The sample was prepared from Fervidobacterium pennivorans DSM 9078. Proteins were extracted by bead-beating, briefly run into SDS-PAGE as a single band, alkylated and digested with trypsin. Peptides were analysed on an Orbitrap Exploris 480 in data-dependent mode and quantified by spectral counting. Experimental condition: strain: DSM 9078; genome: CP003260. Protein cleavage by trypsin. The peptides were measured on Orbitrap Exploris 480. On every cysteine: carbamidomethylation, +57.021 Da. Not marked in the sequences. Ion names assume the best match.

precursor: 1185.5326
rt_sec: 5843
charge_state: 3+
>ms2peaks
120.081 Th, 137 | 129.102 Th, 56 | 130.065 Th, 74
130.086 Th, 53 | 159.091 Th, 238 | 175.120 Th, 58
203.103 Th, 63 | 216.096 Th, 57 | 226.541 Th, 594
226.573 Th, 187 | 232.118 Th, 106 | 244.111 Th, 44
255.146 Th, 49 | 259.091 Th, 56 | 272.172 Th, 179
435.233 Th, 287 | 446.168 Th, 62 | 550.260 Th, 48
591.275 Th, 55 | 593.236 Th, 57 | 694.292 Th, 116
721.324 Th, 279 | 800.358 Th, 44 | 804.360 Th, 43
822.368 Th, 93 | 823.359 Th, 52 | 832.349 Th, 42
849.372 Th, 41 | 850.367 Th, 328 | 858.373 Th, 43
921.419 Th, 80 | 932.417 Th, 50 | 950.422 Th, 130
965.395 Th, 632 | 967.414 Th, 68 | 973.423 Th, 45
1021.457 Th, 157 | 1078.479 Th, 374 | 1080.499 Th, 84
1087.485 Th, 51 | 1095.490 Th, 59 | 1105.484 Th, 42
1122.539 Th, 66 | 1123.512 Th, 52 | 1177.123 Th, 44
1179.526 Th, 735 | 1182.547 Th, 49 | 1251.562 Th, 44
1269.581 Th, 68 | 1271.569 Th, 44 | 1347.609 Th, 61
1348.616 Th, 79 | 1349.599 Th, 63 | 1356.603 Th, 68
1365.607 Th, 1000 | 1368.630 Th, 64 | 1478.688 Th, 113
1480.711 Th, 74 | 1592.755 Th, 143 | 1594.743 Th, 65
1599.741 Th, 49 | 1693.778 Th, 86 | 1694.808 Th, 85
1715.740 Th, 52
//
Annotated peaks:
m/z 175.120: y1+ +R
m/z 272.172: y2+ +P
m/z 435.233: y3+ +Y
m/z 550.260: y4+ +D
m/z 721.324: y6+ +GN
m/z 850.367: y7+ +E
m/z 965.395: y8+ +D
m/z 1078.479: y9+ +I
m/z 1179.526: y10+ +T
m/z 1365.607: y11+ +W
m/z 1478.688: y12+ +I
m/z 1693.778: y14+ +TN
m/z 203.103: b2+ +TT
m/z 822.368: b7+
m/z 950.422: b8+ +Q
m/z 1021.457: b9+ +A
m/z 1269.581: b11+ +TF
m/z 1356.603: b12+ +S
m/z 800.358: b14++ +GW
m/z 1095.490: b19++
m/z 255.146: y2-NH3+
m/z 832.349: y7-H2O+
m/z 1347.609: y11-H2O+
m/z 804.360: b7-H2O+
m/z 932.417: b8-H2O+
m/z 1105.484: b10-NH3+
m/z 1251.562: b11-H2O+
m/z 973.423: b17-NH3++
m/z 216.096: internal TN
m/z 446.168: internal SGWD
m/z 120.081: immonium F
m/z 159.091: immonium W
m/z 1348.616: y11-H2O+ 13C
Putative peptide: TTSEM[Oxidation]KQQATFSGWDFTNIWTIDEGNDYPR
ID confidence: 0.99
Modified residues: oxidation on M5
Molecular formula: C156H224N40O54S
Calculated mass: 3553.5732 Da
Bonds covered: 19 of 29
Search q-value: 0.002
Taxon: Fervidobacterium pennivorans
Precursor neutral mass: 3553.576 Da
Order not fixed by the main ion series: S3-Q7, T10-F11, G13-W14, D15-F16, T17-N18, G25-N26